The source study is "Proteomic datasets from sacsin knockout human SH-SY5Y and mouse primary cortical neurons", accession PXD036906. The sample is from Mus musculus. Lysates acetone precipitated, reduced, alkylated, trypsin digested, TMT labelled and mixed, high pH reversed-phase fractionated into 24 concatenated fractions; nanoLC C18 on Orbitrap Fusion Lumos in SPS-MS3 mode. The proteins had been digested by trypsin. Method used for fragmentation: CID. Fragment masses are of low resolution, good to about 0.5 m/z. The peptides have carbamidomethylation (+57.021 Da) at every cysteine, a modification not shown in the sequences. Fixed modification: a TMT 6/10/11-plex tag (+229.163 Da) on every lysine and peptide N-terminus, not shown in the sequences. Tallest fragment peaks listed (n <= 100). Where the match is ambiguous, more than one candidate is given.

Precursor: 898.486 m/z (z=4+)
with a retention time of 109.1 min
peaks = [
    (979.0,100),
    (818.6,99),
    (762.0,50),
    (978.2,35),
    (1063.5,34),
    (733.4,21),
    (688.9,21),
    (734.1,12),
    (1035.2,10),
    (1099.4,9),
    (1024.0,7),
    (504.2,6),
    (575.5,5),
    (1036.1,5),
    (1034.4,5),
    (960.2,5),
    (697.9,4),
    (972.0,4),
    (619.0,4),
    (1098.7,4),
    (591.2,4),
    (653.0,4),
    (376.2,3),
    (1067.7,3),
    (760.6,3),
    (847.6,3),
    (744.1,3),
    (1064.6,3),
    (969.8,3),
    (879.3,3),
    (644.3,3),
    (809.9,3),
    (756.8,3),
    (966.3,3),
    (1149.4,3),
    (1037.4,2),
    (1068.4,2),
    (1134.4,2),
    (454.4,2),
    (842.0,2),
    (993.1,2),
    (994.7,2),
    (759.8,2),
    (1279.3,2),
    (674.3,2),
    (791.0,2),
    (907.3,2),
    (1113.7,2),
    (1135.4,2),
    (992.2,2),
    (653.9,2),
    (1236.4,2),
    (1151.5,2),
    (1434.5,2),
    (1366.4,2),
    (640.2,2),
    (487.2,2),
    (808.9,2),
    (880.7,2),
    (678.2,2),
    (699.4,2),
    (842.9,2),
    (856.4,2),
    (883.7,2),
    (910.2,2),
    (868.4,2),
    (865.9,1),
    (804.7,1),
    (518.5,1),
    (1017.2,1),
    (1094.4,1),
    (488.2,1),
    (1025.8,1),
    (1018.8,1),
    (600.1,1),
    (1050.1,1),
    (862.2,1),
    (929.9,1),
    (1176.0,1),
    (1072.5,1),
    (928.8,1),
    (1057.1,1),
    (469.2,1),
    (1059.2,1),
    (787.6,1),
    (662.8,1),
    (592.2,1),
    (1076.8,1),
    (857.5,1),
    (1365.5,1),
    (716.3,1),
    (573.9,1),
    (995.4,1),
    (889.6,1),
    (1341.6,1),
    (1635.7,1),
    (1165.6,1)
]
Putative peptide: VAMNVYELSSAAGLPCEIDPALVVALSSQK
Estimated confidence: high
Mods: only the fixed ones
Elemental formula: C153[13C]8H266N36[15N]2O49S2
Neutral mass: 3589.915 Da
Order not fixed by the main ion series: V1-Y6, E7-L8, P15-S27
Fragment assignments: 979.0 y16^2+, 818.6 b14^2+, 762.0 b13^2+, 1063.5 y18^2+, 733.4 b12^2+, 688.9 b11-H2O^2+, 1035.2 y17^2+, 1099.4 y19^2+, 504.2 y2, 591.2 y3, 376.2 y1, 1149.4 b8, 1134.4 y20^2+, 907.3 b6, 592.2 y3 iso1